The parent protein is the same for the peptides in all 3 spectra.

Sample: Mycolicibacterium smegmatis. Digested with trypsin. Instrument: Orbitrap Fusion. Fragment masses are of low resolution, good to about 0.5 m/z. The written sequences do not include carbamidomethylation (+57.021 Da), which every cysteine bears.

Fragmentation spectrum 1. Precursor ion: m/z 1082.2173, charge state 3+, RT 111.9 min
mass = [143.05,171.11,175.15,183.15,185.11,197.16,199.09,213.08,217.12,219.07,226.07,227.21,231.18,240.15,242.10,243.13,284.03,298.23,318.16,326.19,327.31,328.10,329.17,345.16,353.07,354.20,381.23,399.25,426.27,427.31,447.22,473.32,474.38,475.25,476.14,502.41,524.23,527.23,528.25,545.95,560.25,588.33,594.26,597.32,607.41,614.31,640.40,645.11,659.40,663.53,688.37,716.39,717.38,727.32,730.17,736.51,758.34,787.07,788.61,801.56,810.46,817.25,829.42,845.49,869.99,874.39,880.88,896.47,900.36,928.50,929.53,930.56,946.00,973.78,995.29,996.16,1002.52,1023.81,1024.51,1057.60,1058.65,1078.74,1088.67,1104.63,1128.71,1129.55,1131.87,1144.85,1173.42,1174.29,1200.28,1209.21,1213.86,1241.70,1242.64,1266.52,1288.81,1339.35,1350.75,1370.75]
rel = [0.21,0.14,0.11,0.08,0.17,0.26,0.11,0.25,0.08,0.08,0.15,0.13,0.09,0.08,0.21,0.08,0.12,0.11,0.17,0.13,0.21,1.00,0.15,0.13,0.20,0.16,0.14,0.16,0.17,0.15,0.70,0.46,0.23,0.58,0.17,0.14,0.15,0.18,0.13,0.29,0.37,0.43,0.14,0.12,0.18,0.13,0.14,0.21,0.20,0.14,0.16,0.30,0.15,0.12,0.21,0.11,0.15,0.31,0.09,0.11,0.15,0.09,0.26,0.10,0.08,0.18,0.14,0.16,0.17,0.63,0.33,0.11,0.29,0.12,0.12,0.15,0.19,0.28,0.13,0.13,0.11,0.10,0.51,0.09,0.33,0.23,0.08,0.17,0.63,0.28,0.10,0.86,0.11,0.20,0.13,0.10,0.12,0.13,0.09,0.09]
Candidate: AAVPDDFIAGLEGVVAFTTEIAEPDKDGGALR
Probability: 0.99
Assignments: 143.05 -> b2, 175.15 -> y1, 242.10 -> b3, 399.25 -> y4-NH3, 426.27 -> a5, 473.32 -> y5, 588.33 -> y6, 688.37 -> a7, 716.39 -> y7 or b7, 736.51 -> y14++, 787.07 -> y15++, 829.42 -> b8, 928.50 -> y9, 929.53 -> y9 13C, 995.29 -> y19++, 1002.52 -> b20++, 1023.81 -> y20++, 1057.60 -> y10, 1128.71 -> y11, 1129.55 -> y11 13C, 1144.85 -> y22++, 1173.42 -> y23++, 1241.70 -> y12, 1242.64 -> y12 13C, 1370.75 -> y13

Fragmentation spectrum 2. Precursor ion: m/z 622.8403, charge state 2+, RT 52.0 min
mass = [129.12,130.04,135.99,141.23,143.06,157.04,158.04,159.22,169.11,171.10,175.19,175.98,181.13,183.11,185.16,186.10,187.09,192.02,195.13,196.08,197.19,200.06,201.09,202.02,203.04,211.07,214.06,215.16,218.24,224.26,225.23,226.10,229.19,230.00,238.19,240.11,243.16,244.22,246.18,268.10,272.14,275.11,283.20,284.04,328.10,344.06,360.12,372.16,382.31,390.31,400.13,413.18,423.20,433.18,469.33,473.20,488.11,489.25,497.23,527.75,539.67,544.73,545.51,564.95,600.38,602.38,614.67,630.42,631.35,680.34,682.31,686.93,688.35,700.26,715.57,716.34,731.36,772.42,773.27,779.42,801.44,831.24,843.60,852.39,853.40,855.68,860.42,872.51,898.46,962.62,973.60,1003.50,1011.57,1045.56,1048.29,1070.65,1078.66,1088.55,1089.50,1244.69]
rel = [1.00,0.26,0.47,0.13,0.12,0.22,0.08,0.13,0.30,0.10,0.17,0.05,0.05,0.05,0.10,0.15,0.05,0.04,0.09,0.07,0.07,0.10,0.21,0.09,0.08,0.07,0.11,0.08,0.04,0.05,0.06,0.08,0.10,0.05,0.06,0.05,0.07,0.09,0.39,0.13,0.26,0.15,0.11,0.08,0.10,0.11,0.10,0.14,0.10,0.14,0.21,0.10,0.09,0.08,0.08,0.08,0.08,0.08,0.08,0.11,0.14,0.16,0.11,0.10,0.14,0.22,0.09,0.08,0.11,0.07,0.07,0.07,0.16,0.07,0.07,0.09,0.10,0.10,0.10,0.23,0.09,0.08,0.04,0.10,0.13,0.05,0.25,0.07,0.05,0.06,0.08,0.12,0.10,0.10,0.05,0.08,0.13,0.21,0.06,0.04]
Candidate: GVDIEELVDKK
Probability: 0.99
Assignments: 129.12 -> a2, 157.04 -> b2, 272.14 -> b3, 275.11 -> y2, 372.16 -> y3-H2O, 390.31 -> y3, 489.25 -> y4, 544.73 -> y9++, 602.38 -> y5, 731.36 -> y6, 860.42 -> y7, 973.60 -> y8, 1088.55 -> y9, 1089.50 -> y9 13C

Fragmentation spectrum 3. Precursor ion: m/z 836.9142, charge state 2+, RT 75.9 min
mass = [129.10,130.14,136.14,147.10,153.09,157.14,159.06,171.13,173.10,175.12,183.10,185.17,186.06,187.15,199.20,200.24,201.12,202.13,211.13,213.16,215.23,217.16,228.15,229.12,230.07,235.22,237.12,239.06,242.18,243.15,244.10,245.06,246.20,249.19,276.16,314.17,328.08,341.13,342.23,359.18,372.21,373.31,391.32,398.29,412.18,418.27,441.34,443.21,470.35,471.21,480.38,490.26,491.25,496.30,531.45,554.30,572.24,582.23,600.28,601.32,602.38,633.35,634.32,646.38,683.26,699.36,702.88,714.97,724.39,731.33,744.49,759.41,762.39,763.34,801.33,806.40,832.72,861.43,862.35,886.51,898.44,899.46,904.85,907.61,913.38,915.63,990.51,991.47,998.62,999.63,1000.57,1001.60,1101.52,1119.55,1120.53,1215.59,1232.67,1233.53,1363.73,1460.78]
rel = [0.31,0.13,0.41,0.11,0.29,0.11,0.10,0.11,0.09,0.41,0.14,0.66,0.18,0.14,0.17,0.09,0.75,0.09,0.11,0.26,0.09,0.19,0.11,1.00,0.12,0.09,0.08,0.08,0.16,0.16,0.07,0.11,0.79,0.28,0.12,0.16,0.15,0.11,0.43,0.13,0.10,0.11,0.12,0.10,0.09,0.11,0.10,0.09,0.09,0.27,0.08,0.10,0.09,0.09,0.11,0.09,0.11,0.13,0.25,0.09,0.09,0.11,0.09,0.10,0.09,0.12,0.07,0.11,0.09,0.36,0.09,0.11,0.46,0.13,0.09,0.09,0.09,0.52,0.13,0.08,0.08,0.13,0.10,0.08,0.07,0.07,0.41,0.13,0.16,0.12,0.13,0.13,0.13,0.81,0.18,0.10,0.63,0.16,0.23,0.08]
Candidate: VLPMIEEVENTGDAR
Probability: 0.99
Assignments: 157.14 -> y1-H2O, 175.12 -> y1, 185.17 -> a2, 213.16 -> b2, 228.15 -> y2-H2O, 229.12 -> y2-NH3, 246.20 -> y2, 418.27 -> y4, 441.34 -> b4, 554.30 -> b5, 633.35 -> y6, 731.33 -> y13++, 762.39 -> y7, 763.34 -> y7 13C, 861.43 -> y8, 862.35 -> y8 13C, 990.51 -> y9, 991.47 -> y9 13C, 1101.52 -> y10-H2O, 1119.55 -> y10, 1120.53 -> y10 13C, 1215.59 -> y11-NH3, 1232.67 -> y11, 1233.53 -> y11 13C, 1363.73 -> y12, 1460.78 -> y13

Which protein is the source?
citrate synthase (unknown stereospecificity) (MSMEG_5676, A0R421).

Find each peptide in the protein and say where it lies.
AAVPDDFIAGLEGVVAFTTEIAEPDKDGGALR (2-33), GVDIEELVDKK (36-46), VLPMIEEVENTGDAR (218-232).

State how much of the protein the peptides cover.
58 of 377 residues, which is 15%.